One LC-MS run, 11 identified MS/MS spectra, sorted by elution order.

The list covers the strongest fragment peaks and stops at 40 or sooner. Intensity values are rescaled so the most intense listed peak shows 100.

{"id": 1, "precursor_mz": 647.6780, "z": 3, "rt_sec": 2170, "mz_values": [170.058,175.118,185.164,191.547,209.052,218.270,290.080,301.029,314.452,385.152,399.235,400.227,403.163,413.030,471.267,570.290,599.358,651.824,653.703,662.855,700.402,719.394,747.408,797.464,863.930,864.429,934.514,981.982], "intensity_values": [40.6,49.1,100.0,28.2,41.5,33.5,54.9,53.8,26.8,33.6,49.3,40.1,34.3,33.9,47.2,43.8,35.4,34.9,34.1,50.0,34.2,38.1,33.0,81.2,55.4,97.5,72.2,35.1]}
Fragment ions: y1 (175.118), y3 (400.227), y4 (471.267), y5 (599.358), y6 (700.402), y7 (797.464), y7++ (399.235), y8 (934.514), y11++ (662.855), y12++ (719.394), y14++ (863.930), a2 (185.164), int(C(+57.02)E) (290.080), int(C(+57.02)EL-H2O) (385.152), int(C(+57.02)EL) (403.163), y14++ iso1 (864.429)
Hits:
1. LVC(+57.02)ELFKDHPTKAPQR via the M+2 peak (99%)
Modified residues: carbamidomethylation on C3; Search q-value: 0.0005; Organism: Nitrospira moscoviensis

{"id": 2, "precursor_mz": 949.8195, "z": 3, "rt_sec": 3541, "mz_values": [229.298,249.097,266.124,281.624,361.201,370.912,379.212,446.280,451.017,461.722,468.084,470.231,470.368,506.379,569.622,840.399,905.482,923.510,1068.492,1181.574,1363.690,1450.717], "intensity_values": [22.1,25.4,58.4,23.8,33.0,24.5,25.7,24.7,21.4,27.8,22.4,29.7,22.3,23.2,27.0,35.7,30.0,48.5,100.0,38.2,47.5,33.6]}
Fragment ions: y3 (446.280), y7 (923.510), y11 (1363.690), y12 (1450.717), b2 (266.124), b3 (379.212), b8 (840.399), b9++ (470.231), b10 (1068.492), b11 (1181.574), y7-H2O (905.482), b2-NH3 (249.097), b3-H2O (361.201), b9-NH3++ (461.722)
Hits:
1. HQLTSGDTVEILTSPNQTPHKDWLK via the M+2 peak (90%)
Modified residues: none; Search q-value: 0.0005; Organism: Nitrospira moscoviensis

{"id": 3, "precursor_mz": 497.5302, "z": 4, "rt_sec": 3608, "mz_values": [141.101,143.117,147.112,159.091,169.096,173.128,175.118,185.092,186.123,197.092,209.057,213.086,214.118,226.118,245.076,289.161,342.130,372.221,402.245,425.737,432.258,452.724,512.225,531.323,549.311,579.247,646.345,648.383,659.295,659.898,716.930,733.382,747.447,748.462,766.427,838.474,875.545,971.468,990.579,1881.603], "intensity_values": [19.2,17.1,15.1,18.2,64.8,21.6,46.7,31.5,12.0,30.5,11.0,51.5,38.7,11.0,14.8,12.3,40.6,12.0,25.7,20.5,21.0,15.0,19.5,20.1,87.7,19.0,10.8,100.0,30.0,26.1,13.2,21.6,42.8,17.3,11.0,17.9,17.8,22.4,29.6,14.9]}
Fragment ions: y1 (175.118), y2 (289.161), y3 (402.245), y4 (549.311), y5 (648.383), y6 (747.447), y7 (875.545), y8 (990.579), y11++ (659.898), y14++ (838.474), b2 (214.118), b2-NH3 (197.092), a2 (186.123), int(PD-CO) (185.092), int(PD) (213.086), int(DE) (245.076), int(PDE) (342.130), int(KDK) (372.221)
Hits:
1. VNPDELSLKDKVVFINR via the M+1 peak (99%)
Modified residues: none; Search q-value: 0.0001; Organism: Nitrospira moscoviensis

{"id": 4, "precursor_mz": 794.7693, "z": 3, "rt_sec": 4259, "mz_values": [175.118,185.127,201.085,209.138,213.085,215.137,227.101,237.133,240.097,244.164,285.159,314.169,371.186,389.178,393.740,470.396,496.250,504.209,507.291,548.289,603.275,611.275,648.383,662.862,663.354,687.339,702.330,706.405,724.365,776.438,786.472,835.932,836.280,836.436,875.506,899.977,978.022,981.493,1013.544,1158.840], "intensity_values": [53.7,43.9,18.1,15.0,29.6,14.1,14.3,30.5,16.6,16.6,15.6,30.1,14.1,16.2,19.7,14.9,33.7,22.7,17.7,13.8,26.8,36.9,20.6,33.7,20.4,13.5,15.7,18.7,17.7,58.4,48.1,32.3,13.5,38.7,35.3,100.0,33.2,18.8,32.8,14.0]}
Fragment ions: y6 (786.472), y6++ (393.740), y11++ (648.383), y15++ (899.977), y17++ (978.022), b2 (185.127), b3 (314.169), int(PYQ) (389.178), int(PYQD) (504.209), int(PYQDV) (603.275)
Hits:
1. LAELGVPYQDVVVPDVRPMRK via the M+1 peak (90%)
Modified residues: none; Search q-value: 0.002; Organism: Nitrospira moscoviensis

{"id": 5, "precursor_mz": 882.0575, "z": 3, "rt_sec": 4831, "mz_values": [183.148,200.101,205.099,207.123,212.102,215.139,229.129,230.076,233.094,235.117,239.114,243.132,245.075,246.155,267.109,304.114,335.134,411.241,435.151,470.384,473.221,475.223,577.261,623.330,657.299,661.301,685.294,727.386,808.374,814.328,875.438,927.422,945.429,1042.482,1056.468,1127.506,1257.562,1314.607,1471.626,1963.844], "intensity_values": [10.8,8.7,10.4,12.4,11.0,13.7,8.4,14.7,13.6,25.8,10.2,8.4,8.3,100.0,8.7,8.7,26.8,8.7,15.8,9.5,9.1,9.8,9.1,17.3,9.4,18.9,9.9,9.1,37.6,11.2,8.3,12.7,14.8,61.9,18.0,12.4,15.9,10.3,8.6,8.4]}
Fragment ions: y2 (246.155), y4 (475.223), y5 (661.301), y6 (808.374), y7 (945.429), y7++ (473.221), y8 (1042.482), y10 (1257.562), b2 (233.094), b4 (435.151), b6 (685.294), b7 (814.328), b8 (927.422), b9 (1056.468), b10 (1127.506), y2-NH3 (229.129), y9-NH3++ (577.261), a2 (205.099), a6 (657.299), int(AQ) (200.101), int(PH-CO) (207.123), int(EL-CO) (215.139), int(ND) (230.076), int(PH) (235.117), int(HE-CO) (239.114), int(EL) (243.132), int(HE) (267.109), int(TSD) (304.114)
Hits:
1. MTSDLHELEAQMSQPHFWNDAR via the M+1 peak (98%)
Modified residues: none; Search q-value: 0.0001; Organism: Nitrospira moscoviensis

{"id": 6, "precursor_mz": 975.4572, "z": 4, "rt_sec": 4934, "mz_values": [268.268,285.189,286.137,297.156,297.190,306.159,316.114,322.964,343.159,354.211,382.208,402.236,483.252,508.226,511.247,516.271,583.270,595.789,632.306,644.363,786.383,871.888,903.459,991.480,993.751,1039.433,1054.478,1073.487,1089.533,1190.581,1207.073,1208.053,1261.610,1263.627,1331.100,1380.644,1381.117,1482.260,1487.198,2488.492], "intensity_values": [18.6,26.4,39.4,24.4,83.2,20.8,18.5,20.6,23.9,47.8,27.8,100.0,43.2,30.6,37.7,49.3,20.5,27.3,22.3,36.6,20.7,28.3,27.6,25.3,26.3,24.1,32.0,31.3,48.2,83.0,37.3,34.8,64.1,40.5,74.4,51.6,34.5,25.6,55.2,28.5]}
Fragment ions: y4 (402.236), y5 (516.271), y6 (644.363), y8 (903.459), y10 (1089.533), y11 (1190.581), y11++ (595.789), y12 (1261.610), y21++ (1207.073), y27+++ (991.480), b5 (382.208), b6 (511.247), a5 (354.211), a6 (483.252), int(GEV) (286.137), int(EGE) (316.114), int(VEGG) (343.159), int(PLGEGE) (583.270)
Hits:
1. GGPLGEGEVEGGVVSC(+57.02)PWHGWQFNVATGEC(+57.02)VKNPSAK via the M+2 peak (85%)
Modified residues: carbamidomethylation on C16 and carbamidomethylation on C30; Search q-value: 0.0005; Organism: Nitrospira moscoviensis

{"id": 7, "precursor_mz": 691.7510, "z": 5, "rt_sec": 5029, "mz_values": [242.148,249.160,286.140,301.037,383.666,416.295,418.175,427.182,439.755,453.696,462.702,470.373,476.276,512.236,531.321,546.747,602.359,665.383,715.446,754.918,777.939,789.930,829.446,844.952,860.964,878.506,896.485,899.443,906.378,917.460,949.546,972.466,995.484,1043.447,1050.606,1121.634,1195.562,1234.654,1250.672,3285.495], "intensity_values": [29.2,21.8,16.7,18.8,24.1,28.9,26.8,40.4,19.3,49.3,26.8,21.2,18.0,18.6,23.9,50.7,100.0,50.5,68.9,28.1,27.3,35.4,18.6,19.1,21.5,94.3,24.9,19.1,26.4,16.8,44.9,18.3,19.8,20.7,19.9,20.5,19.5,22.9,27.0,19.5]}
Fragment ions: y3 (416.295), y4 (531.321), y5 (602.359), y6 (715.446), y7 (878.506), y7++ (439.755), y8 (949.546), b7++ (383.666), b8++ (427.182), b9++ (462.702), b10++ (512.236), b22++ (1195.562), b8-H2O++ (418.175), b9-H2O (906.378), b9-H2O++ (453.696), b11-H2O++ (546.747), int(GDL) (286.140)
Hits:
1. AYHEHGASAVSVLTDKEFFQGDLAYLADIKR via the M+3 peak (90%)
Modified residues: none; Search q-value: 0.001; Organism: Nitrospira moscoviensis

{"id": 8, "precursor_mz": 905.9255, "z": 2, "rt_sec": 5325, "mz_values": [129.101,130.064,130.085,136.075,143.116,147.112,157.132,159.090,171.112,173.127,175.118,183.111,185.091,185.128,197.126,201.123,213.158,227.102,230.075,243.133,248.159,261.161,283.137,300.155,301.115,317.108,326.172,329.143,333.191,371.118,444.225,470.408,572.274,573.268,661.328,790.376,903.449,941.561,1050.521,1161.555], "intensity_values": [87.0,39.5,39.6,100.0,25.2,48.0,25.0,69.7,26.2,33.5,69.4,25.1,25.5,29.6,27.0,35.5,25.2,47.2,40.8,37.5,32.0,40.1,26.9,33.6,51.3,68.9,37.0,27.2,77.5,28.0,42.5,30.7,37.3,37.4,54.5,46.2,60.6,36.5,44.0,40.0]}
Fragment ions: y1 (147.112), y2 (333.191), y5 (661.328), y6 (790.376), y7 (903.449), y8 (1050.521), b2 (201.123), y1-H2O (129.101), y1-NH3 (130.085), y3-H2O (444.225), y4-H2O (572.274), y4-NH3 (573.268), y9-NH3 (1161.555), b2-H2O (183.111), a2 (173.127), int(ND) (230.075), int(LE) (243.133), int(FL) (261.161), int(NDA) (301.115), int(SND) (317.108), int(EAQ) (329.143), imm W (159.090)
Hits:
1. LSNDAMQFLEAQEWK via the M+1 peak (98%)
Modified residues: none; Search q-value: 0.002; Organism: Nitrospira moscoviensis

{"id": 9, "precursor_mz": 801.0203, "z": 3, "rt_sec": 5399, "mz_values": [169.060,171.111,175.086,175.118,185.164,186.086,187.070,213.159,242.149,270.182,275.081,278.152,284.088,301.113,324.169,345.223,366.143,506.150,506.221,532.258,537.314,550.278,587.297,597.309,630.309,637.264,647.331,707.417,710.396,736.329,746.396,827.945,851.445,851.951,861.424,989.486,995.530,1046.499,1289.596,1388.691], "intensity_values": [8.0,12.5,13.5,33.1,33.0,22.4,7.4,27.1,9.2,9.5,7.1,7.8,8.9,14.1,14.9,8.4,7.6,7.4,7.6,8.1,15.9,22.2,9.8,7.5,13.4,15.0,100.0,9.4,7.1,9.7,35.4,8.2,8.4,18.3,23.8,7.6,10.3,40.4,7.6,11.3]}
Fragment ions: y1 (175.118), y4 (550.278), y5 (647.331), y5++ (324.169), y6 (746.396), y7 (861.424), y8 (989.486), y9 (1046.499), b5 (506.221), b6 (637.264), b7 (736.329), y5-NH3 (630.309), int(IG) (171.111), int(GQ) (186.086), int(AIG) (242.149), int(GGC(+57.02)) (275.081), int(GQD) (301.113)
Hits:
1. VGDYAMVGGC(+57.02)C(+57.02)AIGQDVPPFMR via the M+1 peak (90%)
Modified residues: carbamidomethylation on C10 and carbamidomethylation on C11; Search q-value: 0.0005; Organism: Nitrospira moscoviensis

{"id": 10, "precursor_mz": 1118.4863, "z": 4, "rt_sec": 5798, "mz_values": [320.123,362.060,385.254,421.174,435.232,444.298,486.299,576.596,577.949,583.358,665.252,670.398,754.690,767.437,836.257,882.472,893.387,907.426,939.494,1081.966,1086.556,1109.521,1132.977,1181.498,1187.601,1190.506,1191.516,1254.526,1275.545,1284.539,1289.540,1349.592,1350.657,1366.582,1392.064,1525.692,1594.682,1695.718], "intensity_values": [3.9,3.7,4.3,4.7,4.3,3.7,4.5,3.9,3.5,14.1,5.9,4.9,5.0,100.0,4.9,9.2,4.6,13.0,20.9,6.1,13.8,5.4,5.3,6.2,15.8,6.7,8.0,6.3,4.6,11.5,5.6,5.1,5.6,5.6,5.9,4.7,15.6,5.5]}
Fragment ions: y3 (385.254), y4 (486.299), y5 (583.358), y6 (670.398), y7 (767.437), y8 (882.472), y9 (939.494), y10 (1086.556), y11 (1187.601), y12 (1350.657), b21++ (1254.526), b24++ (1392.064), b20-NH3++ (1181.498), b22-NH3++ (1289.540), int(FGD) (320.123)
Hits:
1. SEPFGINNMHVQHEYFGFEDESMGYSSYTFGDPSPTIPR via the M+1 peak (85%)
Modified residues: none; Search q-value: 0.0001; Organism: Nitrospira moscoviensis

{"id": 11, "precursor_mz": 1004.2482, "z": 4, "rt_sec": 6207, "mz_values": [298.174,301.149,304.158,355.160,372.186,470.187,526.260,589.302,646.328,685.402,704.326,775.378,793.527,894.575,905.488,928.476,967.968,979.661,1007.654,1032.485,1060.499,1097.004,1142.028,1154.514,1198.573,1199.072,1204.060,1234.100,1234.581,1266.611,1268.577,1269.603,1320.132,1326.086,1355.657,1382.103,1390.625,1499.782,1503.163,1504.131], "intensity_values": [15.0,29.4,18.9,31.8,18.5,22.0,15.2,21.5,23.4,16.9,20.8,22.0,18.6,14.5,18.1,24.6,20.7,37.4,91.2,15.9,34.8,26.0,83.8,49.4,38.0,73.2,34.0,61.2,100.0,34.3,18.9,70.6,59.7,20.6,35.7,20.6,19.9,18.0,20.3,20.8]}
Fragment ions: y5 (646.328), y6 (775.378), y15++ (967.968), y16++ (1032.485), y17++ (1097.004), y18++ (1154.514), y19++ (1204.060), y20++ (1268.577), y21++ (1326.086), y24++ (1503.163), y31+++ (1266.611), b8 (894.575), b9 (1007.654), b3-H2O (298.174), a9 (979.661), int(PEQ) (355.160), int(PEQD) (470.187)
Hits:
1. TLTVLRPIIPEQDEVDEEEQEFERDLIESWTPR via the M+2 peak (90%)
Modified residues: none; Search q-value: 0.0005; Organism: Nitrospira moscoviensis

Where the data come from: Source species: Nitrospira moscoviensis. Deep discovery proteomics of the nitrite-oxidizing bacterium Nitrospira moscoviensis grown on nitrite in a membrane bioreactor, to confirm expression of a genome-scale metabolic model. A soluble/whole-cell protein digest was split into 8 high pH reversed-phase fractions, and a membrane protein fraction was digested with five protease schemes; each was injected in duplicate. The sample: run type: fraction series; strain: M-1; genome: NZ_CP011801.1; material: cells; medium: NOB mineral salts medium with nitrite; setting: membrane bioreactor, steady state; extract: soluble protein fraction, high pH reversed-phase fractionated; fraction: high pH fraction 6. The protease here was trypsin. The peptides were measured on Q Exactive.